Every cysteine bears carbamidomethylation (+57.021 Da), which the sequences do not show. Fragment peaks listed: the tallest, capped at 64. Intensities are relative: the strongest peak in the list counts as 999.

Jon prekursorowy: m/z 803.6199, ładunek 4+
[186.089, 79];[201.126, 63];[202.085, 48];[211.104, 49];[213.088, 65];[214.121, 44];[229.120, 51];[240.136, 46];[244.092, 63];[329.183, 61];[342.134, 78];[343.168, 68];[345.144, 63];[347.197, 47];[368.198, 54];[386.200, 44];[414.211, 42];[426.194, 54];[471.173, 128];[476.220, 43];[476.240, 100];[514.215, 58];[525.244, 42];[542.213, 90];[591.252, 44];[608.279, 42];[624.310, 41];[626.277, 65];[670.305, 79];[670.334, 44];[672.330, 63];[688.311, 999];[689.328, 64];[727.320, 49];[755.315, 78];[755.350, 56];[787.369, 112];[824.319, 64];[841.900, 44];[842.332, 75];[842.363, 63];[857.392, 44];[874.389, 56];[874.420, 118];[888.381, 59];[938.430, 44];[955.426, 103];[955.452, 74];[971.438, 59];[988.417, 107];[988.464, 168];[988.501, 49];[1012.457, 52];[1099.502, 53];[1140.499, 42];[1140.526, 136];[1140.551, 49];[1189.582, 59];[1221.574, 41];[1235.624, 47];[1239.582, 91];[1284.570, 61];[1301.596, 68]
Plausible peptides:
1. (pyro)-QKQEEESLGQVTDQVEVNAQNSVPDEEAK - very high, 99%
Elemental formula: C132H211N37O56 | Theoretical neutral mass: 3210.4800 Da | Precursor error: -9.2 ppm | Protein: Caldesmon (CALD1, Q05682) | Position in protein: 52-80 | Neutral mass: 3210.450 Da | Residues whose order the peaks leave open: Q1-K2, T12-V15, E16-V17, N18-Q20, E27-K29
Assignments:
688.311 y6
988.464 y9
1140.526 b10
471.173 internal PDEE
874.420 y8
787.369 y7
955.426 b8
476.240 y4
1239.582 b11
542.213 internal PDEEA
670.305 y6-18
186.089 internal GQ
755.315 b6
1301.596 y12
213.088 internal PD
626.277 b5
244.092 internal DQ
842.363 b7
201.126 y2-17
1284.570 y12-17
329.183 y3-18
971.438 y9-17
368.198 b3
1099.502 y10-17
1012.457 b9
229.120 internal VE
202.085 internal NS
347.197 y3
240.136 b2
214.121 internal VN
591.252 y5
841.900 b15^2
857.392 y8-17
608.279 b5-18
1221.574 b11-18

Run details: Organism: Homo sapiens. Protease for the digest: trypsin. The peptides were measured on TripleTOF 5600.